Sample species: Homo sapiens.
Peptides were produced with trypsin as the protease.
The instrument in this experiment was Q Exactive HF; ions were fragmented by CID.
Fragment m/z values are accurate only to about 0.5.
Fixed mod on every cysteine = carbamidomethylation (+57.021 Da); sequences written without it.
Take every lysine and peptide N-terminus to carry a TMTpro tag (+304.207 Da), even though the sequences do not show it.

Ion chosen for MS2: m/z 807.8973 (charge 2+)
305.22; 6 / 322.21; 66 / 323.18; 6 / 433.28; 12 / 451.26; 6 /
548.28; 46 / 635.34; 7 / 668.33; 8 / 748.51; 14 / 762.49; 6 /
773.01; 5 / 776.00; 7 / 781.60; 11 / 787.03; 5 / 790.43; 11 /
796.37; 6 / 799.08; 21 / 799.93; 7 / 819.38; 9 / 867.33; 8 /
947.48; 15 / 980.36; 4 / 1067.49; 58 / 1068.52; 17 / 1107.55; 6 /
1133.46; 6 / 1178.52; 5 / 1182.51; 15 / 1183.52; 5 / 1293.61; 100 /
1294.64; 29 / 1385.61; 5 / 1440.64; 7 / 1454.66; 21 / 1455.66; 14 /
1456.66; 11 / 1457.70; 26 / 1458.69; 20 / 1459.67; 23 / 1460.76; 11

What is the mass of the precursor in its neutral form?
The m/z less the proton mass (1.00728), all multiplied by 2, is 1613.780 Da.

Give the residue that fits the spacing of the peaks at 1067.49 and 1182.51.
The residue matching the gap of 115.02 is aspartate (D), residue mass 115.03.

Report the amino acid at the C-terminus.
R, arginine.

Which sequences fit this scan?
- QDSLAQCADFR [99%]

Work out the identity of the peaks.
y2-NH3 305.22, y2 322.21, b1 433.28, b2 548.28, b3 635.34, y5 668.33, b4 748.51, y6 796.37, p-H2O++ 799.08, b5 819.38, y7 867.33, b6 947.48, y8 980.36, y9 1067.49, y9 13C 1068.52, b7 1107.55, b8 1178.52, y10 1182.51, y10 13C 1183.52, b9 1293.61, b9 13C 1294.64, b10 1440.64

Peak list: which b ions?
b1, b2, b3, b4, b5, b6, b7, b8, b9 and b10.